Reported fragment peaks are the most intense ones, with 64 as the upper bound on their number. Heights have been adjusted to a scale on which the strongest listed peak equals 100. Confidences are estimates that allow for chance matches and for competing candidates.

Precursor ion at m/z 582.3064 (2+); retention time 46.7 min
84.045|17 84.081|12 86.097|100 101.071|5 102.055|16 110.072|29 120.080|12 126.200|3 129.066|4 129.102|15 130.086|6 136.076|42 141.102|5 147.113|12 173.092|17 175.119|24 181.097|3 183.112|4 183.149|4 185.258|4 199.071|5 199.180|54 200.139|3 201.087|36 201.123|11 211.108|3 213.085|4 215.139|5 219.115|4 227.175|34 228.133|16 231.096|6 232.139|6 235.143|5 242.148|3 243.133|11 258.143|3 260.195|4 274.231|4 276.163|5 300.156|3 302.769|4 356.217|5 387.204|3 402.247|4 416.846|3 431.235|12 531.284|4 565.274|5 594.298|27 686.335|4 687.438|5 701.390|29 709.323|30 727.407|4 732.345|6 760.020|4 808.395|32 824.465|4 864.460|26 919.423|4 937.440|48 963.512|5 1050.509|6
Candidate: ILEVDYAQGR 0.99
Modifications: none
Theoretical neutral mass: 1162.5982 Da
Mass error: +0.0 ppm
Protein match: COP9 signalosome complex subunit 7 (CSN7, Q9V4S8)
Protein's organism: Drosophila melanogaster
Neutral mass: 1162.598 Da
Fragment ions: {"84.045": "immonium E-H2O", "86.097": "immonium L/I", "101.071": "immonium Q", "102.055": "immonium E", "136.076": "immonium Y", "175.119": "y1", "199.180": "a2", "215.139": "internal-LE-CO", "227.175": "b2", "232.139": "y2", "243.133": "internal-LE", "356.217": "b3", "431.235": "y4", "594.298": "y5", "709.323": "y6", "808.395": "y7", "919.423": "y8-H2O", "937.440": "y8"}

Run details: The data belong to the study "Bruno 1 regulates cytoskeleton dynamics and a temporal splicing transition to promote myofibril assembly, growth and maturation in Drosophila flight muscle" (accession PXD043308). Sampled organism(s): Drosophila melanogaster. Experimental condition: material: flight muscle. Enzyme used for proteolysis: trypsin. The instrument was Q Exactive HF, and the fragmentation method was HCD.